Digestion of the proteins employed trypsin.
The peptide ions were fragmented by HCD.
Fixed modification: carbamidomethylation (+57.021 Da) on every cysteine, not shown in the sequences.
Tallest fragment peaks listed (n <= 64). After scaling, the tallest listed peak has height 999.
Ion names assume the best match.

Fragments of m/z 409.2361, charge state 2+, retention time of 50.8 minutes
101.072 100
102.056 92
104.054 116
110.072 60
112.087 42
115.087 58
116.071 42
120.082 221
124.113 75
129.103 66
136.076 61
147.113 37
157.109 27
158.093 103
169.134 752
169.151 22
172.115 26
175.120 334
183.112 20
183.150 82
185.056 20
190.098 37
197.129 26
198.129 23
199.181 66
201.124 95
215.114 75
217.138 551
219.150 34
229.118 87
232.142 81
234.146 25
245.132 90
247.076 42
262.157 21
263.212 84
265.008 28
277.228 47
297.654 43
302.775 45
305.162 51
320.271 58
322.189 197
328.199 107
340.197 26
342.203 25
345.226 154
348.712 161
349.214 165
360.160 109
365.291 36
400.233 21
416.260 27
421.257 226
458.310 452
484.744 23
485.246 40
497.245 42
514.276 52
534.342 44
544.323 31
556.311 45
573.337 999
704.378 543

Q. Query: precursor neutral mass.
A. 816.458 Da, found by subtracting 1.00728 from the m/z and multiplying the difference by 2.

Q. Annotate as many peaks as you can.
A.
* 175.120 = y(1) +R
* 232.142 = y(2) +G
* 345.226 = y(3) +L
* 458.310 = y(4) +I
* 573.337 = y(5) +D
* 704.378 = y(6) +M
* 245.132 = b(2) +IM
* 360.160 = b(3) +D
* 157.109 = y(1)-18
* 158.093 = y(1)-17
* 215.114 = y(2)-17
* 328.199 = y(3)-17
* 556.311 = y(5)-17
* 217.138 = a(2)
* 400.233 = parent-18(2+)
* 201.124 = internal DI-28
* 229.118 = internal DI
* 247.076 = internal MD
* 342.203 = internal DIL
* 104.054 = imm(M)
* 112.087 = imm(R-17)

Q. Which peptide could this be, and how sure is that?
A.
1) IMDILGR | high, 99%

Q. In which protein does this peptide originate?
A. Dedicator of cytokinesis protein 3 (Dock3, Q8CIQ7, Mus musculus), residues 621 to 627; number of other genes with the same peptide: 2.